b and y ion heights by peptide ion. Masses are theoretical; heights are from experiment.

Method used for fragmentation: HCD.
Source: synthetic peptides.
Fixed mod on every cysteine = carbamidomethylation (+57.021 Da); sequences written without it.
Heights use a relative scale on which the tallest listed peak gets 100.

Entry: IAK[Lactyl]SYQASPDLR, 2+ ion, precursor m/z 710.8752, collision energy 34
175.119: 21 y1 / 185.128: 10 b2 / 288.203: 70 y2 / 385.245: 30 b3 / 403.230: 4 y3 / 472.277: 5 b4 /
500.283: 20 y4 / 587.315: 26 y5 / 618.815: 2 y10++ / 658.352: 39 y6 / 786.410: 33 y7 / 949.474: 44 y8 /
1036.506: 100 y9 / 1236.622: 18 y10 / 1307.659: 10 y11

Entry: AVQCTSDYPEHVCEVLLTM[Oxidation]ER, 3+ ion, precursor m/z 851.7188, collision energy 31
171.113: 72 b2 / 175.119: 64 y1 / 299.171: 100 b3 / 304.162: 3 y2 / 451.197: 16 y3 / 552.245: 25 y4 /
647.282: 7 b6 / 665.329: 29 y5 / 701.844: 11 y11++ / 766.366: 6 y12++ / 778.413: 20 y6 / 877.481: 11 y7 /
888.372: 3 b15++ / 953.937: 5 y15++ / 1001.456: 3 b17++ / 1006.524: 15 y8 / 1047.977: 3 y17++ / 1192.022: 6 y19++ /
1265.623: 2 y10

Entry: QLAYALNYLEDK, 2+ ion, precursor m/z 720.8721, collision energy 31
147.113: 100 y1 / 242.150: 73 b2 / 262.140: 51 y2 / 313.187: 73 b3 / 391.190: 65 y6++ / 504.266: 34 y4 /
547.287: 1 b5 / 564.782: 5 y9++ / 667.330: 33 y5 / 781.373: 61 y6 / 894.457: 66 y7 / 965.494: 82 y8 /
1128.557: 57 y9 / 1179.604: 10 b10 / 1199.594: 59 y10 / 1312.678: 2 y11

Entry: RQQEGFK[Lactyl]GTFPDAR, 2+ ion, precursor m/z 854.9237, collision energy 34
175.119: 19 y1 / 246.156: 100 y2 / 458.236: 5 y4 / 542.268: 4 b4 / 599.290: 3 b5 / 746.358: 2 b6 /
763.373: 3 y7 / 946.474: 2 b7 / 1104.543: 5 b9 / 1167.579: 6 y10 / 1251.612: 10 b10 / 1424.680: 4 y12 /
1463.691: 63 b12 / 1552.739: 4 y13

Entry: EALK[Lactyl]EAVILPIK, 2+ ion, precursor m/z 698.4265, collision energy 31
147.113: 33 y1 / 201.087: 43 b2 / 260.197: 10 y2 / 357.250: 100 y3 / 407.221: 1 b7++ / 463.763: 1 b8++ /
470.334: 36 y4 / 514.287: 15 b4 / 541.845: 8 y9++ / 583.418: 17 y5 / 598.387: 7 y10++ / 643.330: 3 b5 /
682.486: 22 y6 / 714.367: 4 b6 / 753.523: 44 y7 / 813.435: 7 b7 / 882.566: 66 y8 / 926.519: 4 b8 /
1039.603: 2 b9 / 1082.682: 28 y9 / 1195.766: 6 y10 / 1266.803: 1 y11

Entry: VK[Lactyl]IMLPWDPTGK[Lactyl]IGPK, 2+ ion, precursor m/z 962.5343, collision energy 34
147.113: 4 y1 / 244.166: 3 y2 / 300.192: 100 b2 / 301.187: 12 y3 / 413.276: 87 b3 / 414.271: 24 y4 /
435.258: 2 y8++ / 544.316: 24 b4 / 614.387: 4 y5 / 634.338: 2 y11++ / 657.400: 4 b5 / 671.409: 9 y6 /
772.456: 2 y7 / 869.509: 82 y8 / 984.536: 16 y9 / 1170.615: 6 y10 / 1253.660: 1 b10 / 1267.668: 97 y11 /
1380.752: 12 y12 / 1511.793: 8 y13 / 1624.877: 5 y14

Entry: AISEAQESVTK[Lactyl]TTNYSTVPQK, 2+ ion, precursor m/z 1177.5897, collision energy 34
147.113: 12 y1 / 185.128: 11 b2 / 272.160: 7 b3 / 275.171: 12 y2 / 372.224: 100 y3 / 471.293: 8 y4 /
659.372: 14 y6 / 1037.526: 8 y9 / 1138.574: 11 y10

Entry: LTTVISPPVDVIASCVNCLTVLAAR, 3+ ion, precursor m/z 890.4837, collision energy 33
175.119: 50 y1 / 215.139: 17 b2 / 246.156: 19 y2 / 317.193: 39 y3 / 415.255: 37 b4 / 430.277: 44 y4 /
529.346: 26 y5 / 630.393: 35 y6 / 743.477: 36 y7 / 903.508: 23 y8 / 1017.551: 100 y9 / 1028.040: 43 y19++ /
1116.619: 60 y10 / 1276.650: 25 y11 / 1363.682: 43 y12 / 1434.719: 45 y13 / 1547.803: 18 y14

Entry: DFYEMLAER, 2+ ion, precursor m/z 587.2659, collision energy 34
175.119: 54 y1 / 263.103: 36 b2 / 304.162: 13 y2 / 375.199: 28 y3 / 426.166: 9 b3 / 488.283: 29 y4 /
619.323: 88 y5 / 748.366: 92 y6 / 911.429: 100 y7

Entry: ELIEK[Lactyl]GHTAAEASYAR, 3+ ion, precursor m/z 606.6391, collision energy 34
175.119: 40 y1 / 243.134: 58 b2 / 246.156: 10 y2 / 409.219: 18 y3 / 496.251: 46 y4 / 538.760: 19 y10++ /
567.289: 60 y5 / 667.328: 65 y12++ / 696.331: 44 y6 / 731.850: 46 y13++ / 767.368: 66 y7 / 788.392: 51 y14++ /
838.405: 79 y8 / 844.934: 3 y15++ / 939.453: 100 y9 / 1076.512: 21 y10 / 1133.533: 41 y11 / 1333.650: 5 y12

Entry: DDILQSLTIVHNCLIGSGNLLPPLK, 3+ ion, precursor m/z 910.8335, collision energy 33
147.113: 8 y1 / 231.061: 17 b2 / 260.197: 5 y2 / 344.145: 33 b3 / 357.250: 10 y3 / 454.302: 100 y4 /
457.229: 9 b4 / 672.320: 6 b6 / 816.948: 10 y15++ / 995.588: 19 y10 / 1622.821: 6 b14

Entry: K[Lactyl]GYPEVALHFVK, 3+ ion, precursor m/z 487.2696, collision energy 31
147.113: 87 y1 / 197.128: 8 y3++ / 246.181: 14 y2 / 258.145: 47 b2 / 259.634: 1 b4++ / 265.658: 7 y4++ /
357.719: 6 y6++ / 373.690: 1 b6++ / 393.250: 29 y3 / 407.253: 13 y7++ / 421.208: 100 b3 / 518.261: 43 b4 /
520.300: 85 y9++ / 530.309: 39 y4 / 534.280: 6 b9++ / 601.832: 15 y10++ / 643.393: 35 y5 / 647.304: 72 b5 /
714.430: 71 y6 / 813.498: 35 y7 / 817.409: 6 b7 / 930.493: 3 b8 / 942.541: 6 y8 / 1039.594: 7 y9 /
1214.620: 1 b10

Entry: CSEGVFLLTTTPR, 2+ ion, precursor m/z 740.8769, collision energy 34
175.119: 3 y1 / 248.070: 20 b2 / 272.172: 13 y2 / 373.219: 7 y3 / 377.113: 13 b3 / 434.134: 18 b4 /
474.267: 8 y4 / 533.202: 5 b5 / 575.315: 35 y5 / 680.271: 2 b6 / 688.399: 41 y6 / 793.355: 1 b7 /
801.483: 39 y7 / 948.551: 100 y8 / 1047.620: 15 y9 / 1104.641: 42 y10 / 1233.684: 26 y11 / 1320.716: 7 y12